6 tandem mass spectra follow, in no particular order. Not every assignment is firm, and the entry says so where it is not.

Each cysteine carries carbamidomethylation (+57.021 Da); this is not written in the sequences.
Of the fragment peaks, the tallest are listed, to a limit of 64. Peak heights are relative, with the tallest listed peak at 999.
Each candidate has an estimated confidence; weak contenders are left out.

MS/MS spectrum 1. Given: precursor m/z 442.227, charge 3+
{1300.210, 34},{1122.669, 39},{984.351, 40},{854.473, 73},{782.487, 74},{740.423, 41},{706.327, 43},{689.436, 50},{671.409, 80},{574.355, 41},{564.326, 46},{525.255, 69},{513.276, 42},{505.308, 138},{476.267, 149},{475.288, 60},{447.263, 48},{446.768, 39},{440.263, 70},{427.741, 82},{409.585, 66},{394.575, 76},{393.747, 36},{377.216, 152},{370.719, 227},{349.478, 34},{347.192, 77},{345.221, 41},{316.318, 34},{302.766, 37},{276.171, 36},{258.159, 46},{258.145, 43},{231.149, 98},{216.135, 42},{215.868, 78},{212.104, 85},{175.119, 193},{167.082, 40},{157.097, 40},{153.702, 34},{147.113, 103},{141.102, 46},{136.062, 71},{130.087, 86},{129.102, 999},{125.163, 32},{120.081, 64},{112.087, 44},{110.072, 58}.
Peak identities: 147.113 -> y1; 347.192 -> y3; 475.288 -> y4; 574.355 -> y5; 671.409 -> y6; 276.171 -> b2; 525.255 -> b9^2; 129.102 -> y1-18; 130.087 -> y1-17; 258.145 -> y2-18; 740.423 -> y7-98; 370.719 -> y7-98^2; 854.473 -> y8-98; 427.741 -> y8-98^2; 258.159 -> b2-18; 120.081 -> imm. F
Matches:
#1 KFPNS[Phospho]PVKAEK	secure
Theoretical neutral mass: 1323.6588 Da

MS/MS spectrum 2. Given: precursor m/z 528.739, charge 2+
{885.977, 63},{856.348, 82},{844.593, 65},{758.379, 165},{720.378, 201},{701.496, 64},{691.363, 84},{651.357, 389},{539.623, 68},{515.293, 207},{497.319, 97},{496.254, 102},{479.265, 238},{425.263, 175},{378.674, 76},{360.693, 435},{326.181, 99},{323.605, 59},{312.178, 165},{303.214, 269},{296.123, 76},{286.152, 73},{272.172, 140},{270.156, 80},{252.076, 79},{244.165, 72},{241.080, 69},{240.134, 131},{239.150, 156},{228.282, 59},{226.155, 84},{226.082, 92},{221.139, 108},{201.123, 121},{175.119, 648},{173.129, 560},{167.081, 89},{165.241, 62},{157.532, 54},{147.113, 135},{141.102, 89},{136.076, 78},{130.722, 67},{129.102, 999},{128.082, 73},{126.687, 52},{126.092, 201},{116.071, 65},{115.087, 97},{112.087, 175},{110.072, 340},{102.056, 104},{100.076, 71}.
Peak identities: 175.119 -> y1; 303.214 -> y2; 515.293 -> y4; 856.348 -> y7; 201.123 -> b2; 758.379 -> y7-98; 173.129 -> a2; 112.087 -> imm. R-17
Matches:
#1 SLS[Phospho]SSPDKR	uncertain
#2 SLSSS[Phospho]PDKR	outside chance
#3 SLSS[Phospho]SPDKR	outside chance
The fragments leave the site open.

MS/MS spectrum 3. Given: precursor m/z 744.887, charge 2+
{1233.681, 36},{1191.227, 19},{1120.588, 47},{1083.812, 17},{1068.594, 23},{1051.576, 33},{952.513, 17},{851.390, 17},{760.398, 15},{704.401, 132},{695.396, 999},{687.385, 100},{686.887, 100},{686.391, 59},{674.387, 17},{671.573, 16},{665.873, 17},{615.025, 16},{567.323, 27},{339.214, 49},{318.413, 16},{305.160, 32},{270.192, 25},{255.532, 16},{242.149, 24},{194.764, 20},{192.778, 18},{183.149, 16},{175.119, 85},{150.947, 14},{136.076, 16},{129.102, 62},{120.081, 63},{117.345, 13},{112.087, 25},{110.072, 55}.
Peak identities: no assignments
Matches: unknown

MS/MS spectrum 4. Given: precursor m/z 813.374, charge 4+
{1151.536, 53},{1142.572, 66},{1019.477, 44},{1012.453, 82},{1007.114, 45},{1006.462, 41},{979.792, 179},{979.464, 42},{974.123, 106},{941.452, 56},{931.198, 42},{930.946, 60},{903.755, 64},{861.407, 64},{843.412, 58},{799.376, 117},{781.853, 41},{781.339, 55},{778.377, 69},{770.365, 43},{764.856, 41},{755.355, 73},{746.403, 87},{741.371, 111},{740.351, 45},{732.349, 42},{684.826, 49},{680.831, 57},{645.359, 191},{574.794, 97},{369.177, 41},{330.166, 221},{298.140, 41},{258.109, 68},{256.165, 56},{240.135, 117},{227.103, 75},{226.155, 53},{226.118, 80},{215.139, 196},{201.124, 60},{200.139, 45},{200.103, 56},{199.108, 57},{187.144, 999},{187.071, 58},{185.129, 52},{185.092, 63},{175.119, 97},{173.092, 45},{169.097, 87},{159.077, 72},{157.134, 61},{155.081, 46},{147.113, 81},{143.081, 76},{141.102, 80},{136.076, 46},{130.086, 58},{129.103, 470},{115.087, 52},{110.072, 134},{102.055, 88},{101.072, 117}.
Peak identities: no assignments
Matches: no confident match

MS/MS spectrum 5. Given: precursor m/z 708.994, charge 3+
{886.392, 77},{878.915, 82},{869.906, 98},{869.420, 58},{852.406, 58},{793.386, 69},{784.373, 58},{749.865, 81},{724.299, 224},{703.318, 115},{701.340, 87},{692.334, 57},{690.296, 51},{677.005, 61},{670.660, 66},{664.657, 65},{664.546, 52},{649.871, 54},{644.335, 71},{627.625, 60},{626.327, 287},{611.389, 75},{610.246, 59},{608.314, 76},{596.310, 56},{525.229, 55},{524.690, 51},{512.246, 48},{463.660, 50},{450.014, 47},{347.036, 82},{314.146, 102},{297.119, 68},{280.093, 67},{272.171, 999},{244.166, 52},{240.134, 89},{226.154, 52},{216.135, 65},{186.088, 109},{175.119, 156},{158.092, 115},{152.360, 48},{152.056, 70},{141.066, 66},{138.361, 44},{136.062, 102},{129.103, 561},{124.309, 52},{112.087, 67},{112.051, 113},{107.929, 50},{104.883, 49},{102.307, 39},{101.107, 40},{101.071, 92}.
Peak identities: no assignments
Matches: unknown

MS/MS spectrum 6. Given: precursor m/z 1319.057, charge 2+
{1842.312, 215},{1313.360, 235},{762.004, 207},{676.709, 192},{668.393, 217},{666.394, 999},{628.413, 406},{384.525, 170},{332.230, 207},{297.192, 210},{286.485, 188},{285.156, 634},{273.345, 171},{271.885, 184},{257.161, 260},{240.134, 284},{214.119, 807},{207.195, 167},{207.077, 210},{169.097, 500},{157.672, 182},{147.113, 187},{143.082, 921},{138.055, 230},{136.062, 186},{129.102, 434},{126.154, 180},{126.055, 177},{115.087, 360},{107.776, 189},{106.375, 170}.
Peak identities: no assignments
Matches: not identified

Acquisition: Sample source (organism): Homo sapiens. Instrument = Q Exactive HF.